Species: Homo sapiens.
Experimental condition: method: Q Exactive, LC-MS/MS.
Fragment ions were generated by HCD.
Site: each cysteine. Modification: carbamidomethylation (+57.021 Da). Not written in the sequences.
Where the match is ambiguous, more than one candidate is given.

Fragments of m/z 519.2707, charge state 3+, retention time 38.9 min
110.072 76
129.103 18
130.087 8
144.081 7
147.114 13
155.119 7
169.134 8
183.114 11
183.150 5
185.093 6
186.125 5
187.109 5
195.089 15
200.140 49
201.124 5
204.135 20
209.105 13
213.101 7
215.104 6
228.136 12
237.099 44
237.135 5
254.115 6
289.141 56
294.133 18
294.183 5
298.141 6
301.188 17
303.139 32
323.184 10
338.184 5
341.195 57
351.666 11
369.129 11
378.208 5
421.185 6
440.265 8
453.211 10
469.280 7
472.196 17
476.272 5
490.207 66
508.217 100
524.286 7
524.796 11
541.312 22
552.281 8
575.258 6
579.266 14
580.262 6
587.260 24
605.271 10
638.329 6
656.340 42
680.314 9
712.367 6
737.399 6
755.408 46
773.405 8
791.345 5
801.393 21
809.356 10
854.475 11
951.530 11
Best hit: [Acetyl]-GHPSSPPVVDTVHGK 99%
Elemental formula: C68H106N20O22
Protein match: Liver carboxylesterase 1 (CES1, P23141)
Order taken from the database: G1-H2, P3-S4
Explained peaks: 508.217 b_5, 110.072 imm(H), 490.207 b_5-H2O, 341.195 y_3, 755.408 y_7, 237.099 b_2, 656.340 y_6, 303.139 b_6^2, 587.260 b_6-H2O, 541.312 y_5, 801.393 b_8, 204.135 y_2, 294.133 b_6-H2O^2, 129.103 y_1-H2O, 195.089 internal HG, 147.114 y_1, 209.105 a_2, 351.666 b_7^2, 951.530 y_9, 854.475 y_8, 524.796 y_10^2, 183.114 internal TV-H2O, 605.271 b_6, 453.211 internal DTVH, 323.184 y_3-H2O, 130.087 y_1-NH3, 440.265 y_4, 524.286 y_5-NH3, 215.104 internal VD, 185.093 internal PS, 638.329 y_6-H2O, 421.185 b_4, 737.399 y_7-H2O, 186.125 y_2-H2O, 237.135 internal VH, 294.183 internal PPV, 338.184 internal TVH, 476.272 y_9^2, 187.109 y_2-NH3, 201.124 internal TV, 378.208 y_7^2